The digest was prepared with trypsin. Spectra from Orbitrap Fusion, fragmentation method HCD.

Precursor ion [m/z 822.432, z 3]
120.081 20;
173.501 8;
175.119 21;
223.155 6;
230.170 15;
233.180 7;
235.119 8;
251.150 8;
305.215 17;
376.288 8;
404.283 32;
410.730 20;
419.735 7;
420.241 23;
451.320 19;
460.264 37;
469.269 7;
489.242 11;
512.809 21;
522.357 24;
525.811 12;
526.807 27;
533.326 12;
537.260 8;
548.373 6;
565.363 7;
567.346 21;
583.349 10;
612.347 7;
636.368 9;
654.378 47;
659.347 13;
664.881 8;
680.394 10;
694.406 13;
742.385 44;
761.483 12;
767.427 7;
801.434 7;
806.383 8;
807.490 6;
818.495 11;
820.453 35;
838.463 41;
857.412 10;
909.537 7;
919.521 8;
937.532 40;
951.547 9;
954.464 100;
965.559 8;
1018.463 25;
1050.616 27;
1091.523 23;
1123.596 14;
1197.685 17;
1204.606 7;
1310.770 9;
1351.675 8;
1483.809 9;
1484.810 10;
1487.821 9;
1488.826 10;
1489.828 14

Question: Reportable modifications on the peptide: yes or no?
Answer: Yep: a TMTpro tag on the N-terminus and oxidation on M13.

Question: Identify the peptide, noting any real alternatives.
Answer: (tmtpro)-VYSPSVLFLHPDM(ox)GIGGAER
Certainty: 99%
Other candidates: none in contention

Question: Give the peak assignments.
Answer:
y1 175.119
y5 489.242
y7 659.347
y8 806.383
y10 1018.463
b1 404.283
b2 567.346
b3 654.378
b5 838.463
b6 937.532
b7 1050.616
b8 1197.685
b9 1310.770
y8-CH4SO 742.385
y9-CH4SO 857.412
y10-CH4SO 954.464
y11-CH4SO 1091.523
y12-CH4SO 1204.606
y13-CH4SO 1351.675
b3-H2O 636.368
b5-H2O 820.453
b6-H2O 919.521
a1 376.288
a6 909.537
Imm-F 120.081
whole tag 305.215

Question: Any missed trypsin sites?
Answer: It has none.

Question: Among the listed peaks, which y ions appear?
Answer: y1, y5, y7, y8 and y10.

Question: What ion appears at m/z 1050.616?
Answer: At m/z 1050.616: b7, corresponding to the first 7 residues (VYSPSVL), charge 1+.

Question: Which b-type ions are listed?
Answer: b1, b2, b3, b5, b6, b7, b8 and b9.